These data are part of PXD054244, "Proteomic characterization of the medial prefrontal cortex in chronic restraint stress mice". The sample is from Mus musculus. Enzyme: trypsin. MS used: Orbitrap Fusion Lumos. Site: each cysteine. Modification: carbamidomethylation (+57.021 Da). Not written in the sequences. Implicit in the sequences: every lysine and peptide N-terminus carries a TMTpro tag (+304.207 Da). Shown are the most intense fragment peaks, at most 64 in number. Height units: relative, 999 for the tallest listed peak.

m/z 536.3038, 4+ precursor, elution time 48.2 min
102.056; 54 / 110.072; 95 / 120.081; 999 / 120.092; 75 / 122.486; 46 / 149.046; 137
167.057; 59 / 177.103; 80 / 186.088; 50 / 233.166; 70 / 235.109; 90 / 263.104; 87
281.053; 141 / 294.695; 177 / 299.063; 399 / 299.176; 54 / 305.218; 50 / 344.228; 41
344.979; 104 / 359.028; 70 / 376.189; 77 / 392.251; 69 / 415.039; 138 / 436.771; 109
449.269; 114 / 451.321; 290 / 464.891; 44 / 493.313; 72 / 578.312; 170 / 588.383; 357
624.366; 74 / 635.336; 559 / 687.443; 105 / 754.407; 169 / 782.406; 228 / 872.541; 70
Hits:
  SGEGFIDFIGQVHK: confident, 99%
Molecular formula: C86[13C]14H154N20[15N]4O27
Precursor error: +4.4 ppm
Explained intensity: 75%
Backbone bonds with an ion: 11 of 13
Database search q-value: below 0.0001
Observed mass: 2141.186 Da
Matched peaks: 451.32 y1, 588.38 y2, 294.70 y2 2+, 687.44 y3, 344.23 y3 2+, 872.54 y5, 436.77 y5 2+, 493.31 y6 2+, 624.37 y8 2+, 392.25 b1, 449.27 b2, 578.31 b3, 635.34 b4, 782.41 b5, 754.41 a5, 186.09 int(GQ), 235.11 int(DF-CO), 263.10 int(DF), 299.18 int(IGQ), 376.19 int(FID), 102.06 E immonium, 110.07 H immonium, 120.08 F immonium, 305.22 intact tag